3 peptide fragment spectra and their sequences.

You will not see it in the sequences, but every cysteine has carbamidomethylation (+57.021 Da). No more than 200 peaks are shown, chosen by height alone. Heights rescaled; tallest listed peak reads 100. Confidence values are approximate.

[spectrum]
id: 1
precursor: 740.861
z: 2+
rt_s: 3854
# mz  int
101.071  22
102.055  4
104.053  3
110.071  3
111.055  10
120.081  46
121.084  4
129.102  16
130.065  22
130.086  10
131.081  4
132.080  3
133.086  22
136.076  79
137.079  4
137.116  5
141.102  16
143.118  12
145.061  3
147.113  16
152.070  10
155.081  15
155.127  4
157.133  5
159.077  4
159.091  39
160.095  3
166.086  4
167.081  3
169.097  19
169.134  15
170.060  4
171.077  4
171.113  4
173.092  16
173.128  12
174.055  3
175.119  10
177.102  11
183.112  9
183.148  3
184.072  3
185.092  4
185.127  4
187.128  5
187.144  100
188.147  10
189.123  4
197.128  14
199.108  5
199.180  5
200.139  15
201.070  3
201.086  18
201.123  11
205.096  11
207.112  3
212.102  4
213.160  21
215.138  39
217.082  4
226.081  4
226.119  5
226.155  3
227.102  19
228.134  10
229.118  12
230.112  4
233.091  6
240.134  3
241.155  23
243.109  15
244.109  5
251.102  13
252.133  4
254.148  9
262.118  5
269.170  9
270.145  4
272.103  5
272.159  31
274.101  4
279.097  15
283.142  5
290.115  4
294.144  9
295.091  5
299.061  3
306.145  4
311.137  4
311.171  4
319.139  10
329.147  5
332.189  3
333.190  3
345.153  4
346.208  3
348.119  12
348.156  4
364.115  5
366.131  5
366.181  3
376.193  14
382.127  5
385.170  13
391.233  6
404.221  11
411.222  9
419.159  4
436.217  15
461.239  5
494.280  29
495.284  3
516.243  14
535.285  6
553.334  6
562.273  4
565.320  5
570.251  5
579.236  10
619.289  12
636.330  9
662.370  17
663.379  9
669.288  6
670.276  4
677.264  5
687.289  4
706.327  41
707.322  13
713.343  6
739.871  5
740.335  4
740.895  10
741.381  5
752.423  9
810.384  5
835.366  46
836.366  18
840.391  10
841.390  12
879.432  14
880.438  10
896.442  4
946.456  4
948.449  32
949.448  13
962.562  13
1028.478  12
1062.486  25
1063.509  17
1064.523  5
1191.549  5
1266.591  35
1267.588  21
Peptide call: TLGFNLESGWGSGR
ID confidence: very high
Other possibilities: none found
Modifications: none
Chemical formula: C65H97N19O21
Intensity explained: 35%
Protein: Helicase-like transcription factor (HLTF, Q14527)
Residues whose order the peaks leave open: T1-L2, G11-G13
Peak identities: y1 175.119, y4 376.193, y5 562.273, y6 619.289, y7 706.327, y8 835.366, y9 948.449, y10 1062.486, y12 1266.591, b2 215.138, b3 272.159, y7-17^2 345.153, y11-18 1191.549, b2-18 197.128, b3-18 254.148, b5-17 516.243, a2 187.144, internal ESG 274.101, internal GFN 319.139, imm(E) 102.055, imm(F) 120.081, imm(W) 159.091, imm(F) isotope 121.084, imm(W) isotope 160.095, a2 isotope 188.147, y8 isotope 836.366, y9 isotope 949.448, y12 isotope 1267.588

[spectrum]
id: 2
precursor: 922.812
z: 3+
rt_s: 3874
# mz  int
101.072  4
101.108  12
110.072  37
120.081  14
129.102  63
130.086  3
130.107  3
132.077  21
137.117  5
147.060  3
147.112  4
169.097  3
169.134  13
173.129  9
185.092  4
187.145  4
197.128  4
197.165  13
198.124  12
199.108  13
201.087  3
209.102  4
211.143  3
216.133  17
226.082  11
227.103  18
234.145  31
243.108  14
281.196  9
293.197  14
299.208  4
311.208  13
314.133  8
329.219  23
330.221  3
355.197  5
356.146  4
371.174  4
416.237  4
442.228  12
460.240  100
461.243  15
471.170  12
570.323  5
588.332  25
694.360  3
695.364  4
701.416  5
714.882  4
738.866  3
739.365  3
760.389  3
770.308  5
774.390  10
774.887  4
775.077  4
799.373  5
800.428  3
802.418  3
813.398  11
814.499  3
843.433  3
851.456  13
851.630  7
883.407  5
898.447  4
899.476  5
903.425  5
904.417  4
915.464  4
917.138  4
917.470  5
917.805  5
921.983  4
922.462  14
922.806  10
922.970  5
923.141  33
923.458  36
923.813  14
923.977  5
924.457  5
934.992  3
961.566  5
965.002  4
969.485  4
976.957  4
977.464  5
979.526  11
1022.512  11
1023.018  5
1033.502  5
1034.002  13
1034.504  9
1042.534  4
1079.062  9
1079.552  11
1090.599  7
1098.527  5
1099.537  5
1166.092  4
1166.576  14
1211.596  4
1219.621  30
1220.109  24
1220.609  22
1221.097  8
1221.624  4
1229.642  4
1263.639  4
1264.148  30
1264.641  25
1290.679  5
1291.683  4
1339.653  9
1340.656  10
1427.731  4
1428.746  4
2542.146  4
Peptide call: KSLPEEDVAEIQHAEEFLIKPESK
ID confidence: very high
Other possibilities: none found
Modifications: none
Chemical formula: C123H196N30O42
Intensity explained: 55%
Protein: H/ACA ribonucleoprotein complex subunit DKC1 (DKC1, O60832)
Residues whose order the peaks leave open: K1-S2, P4-D7, P21-E22
Peak identities: y1 147.112, y2 234.145, y4 460.240, y5 588.332, y6 701.416, y7 814.499, y8 961.566, y9 1090.599, y11 1290.679, y12 1427.731, y15^2 899.476, y16^2 934.992, y21^2 1219.621, y21^3 813.398, b2 216.133, b3 329.219, b7 799.373, b8 898.447, b9 969.485, b10 1098.527, b11 1211.596, b12 1339.653, b13^2 738.866, b14^2 774.390, b16^2 903.425, b17^2 976.957, b18^2 1033.502, y1-18 129.102, y1-17 130.086, y4-18 442.228, y5-18 570.323, b2-18 198.124, b2-17 199.108, b3-18 311.208, a1 101.108, parent-17^3 917.138, parent^3 922.806, internal AE 201.087, internal HA 209.102, internal LP 211.143, internal PE 227.103, internal PES 314.133, internal KPE 355.197, internal PEE 356.146, internal PEED 471.170, imm(Q) 101.072, imm(H) 110.072, imm(F) 120.081, y1-18 isotope 130.107, b3 isotope 330.221, y4 isotope 461.243, b13^2 isotope 739.365, b14^2 isotope 774.887, parent-17^3 isotope 917.470, parent-17^3 2nd isotope 917.805, b17^2 isotope 977.464, b10 isotope 1099.537, y11 isotope 1291.683, b12 isotope 1340.656, y12 isotope 1428.746

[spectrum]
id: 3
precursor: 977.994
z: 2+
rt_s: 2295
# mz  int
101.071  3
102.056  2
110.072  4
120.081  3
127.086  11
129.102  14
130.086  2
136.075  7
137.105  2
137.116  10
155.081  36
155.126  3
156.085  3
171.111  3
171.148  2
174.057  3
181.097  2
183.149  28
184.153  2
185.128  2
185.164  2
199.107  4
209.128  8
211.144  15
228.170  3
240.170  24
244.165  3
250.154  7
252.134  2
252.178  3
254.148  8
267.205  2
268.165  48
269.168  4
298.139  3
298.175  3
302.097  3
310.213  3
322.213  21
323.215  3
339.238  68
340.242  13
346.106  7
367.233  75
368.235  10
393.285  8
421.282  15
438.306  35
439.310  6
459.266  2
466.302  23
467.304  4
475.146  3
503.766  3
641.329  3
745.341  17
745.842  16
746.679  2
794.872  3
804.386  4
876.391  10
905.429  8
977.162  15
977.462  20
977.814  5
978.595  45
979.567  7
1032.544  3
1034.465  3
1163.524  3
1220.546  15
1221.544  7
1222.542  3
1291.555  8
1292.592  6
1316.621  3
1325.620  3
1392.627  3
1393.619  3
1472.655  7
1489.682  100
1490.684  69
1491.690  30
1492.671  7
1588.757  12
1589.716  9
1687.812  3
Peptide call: GPIVVPTAGEETSGNSGNLR
ID confidence: very high
Other possibilities: none found
Modifications: none
Chemical formula: C81H135N25O31
Intensity explained: 71%
Protein: Cytosolic carboxypeptidase 1 (AGTPBP1, Q9UPW5)
Residues whose order the peaks leave open: G1-P2, T7-A8, S13-S16, G17-R20
Peak identities: y4 459.266, y8 804.386, y9 905.429, y11 1163.524, y12 1220.546, y14 1392.627, y15 1489.682, y15^2 745.341, y16 1588.757, y16^2 794.872, y17 1687.812, b2 155.081, b3 268.165, b4 367.233, b5 466.302, y15-17 1472.655, b3-18 250.154, b11-18 1032.544, a2 127.086, a3 240.170, a4 339.238, a5 438.306, internal PT-28 171.111, internal PT-18 181.097, internal PI-28 183.149, internal PT 199.107, internal PI 211.144, internal VPT 298.175, internal PIV 310.213, imm(E) 102.056, b2 isotope 156.085, internal PI-28 isotope 184.153, b3 isotope 269.168, a4 isotope 340.242, b4 isotope 368.235, a5 isotope 439.310, b5 isotope 467.304, y15^2 isotope 745.842, y12 isotope 1221.544, y12 2nd isotope 1222.542, y14 isotope 1393.619, y15 isotope 1490.684, y15 2nd isotope 1491.690

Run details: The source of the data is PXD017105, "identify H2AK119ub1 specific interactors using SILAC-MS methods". Material from Homo sapiens was analysed. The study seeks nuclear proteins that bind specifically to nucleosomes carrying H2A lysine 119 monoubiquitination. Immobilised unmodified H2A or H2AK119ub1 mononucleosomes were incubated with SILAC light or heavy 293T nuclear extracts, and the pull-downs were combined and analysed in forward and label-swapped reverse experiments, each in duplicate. Conditions of this sample: strain: HEK293T; material: nuclear extract pull-down; extract: mononucleosome pull-down, in-gel digest; bait: H2AK119ub1 mononucleosome and unmodified H2A mononucleosome mixed. The enzyme used for digestion was trypsin. Which instrument and fragmentation? Q Exactive and HCD.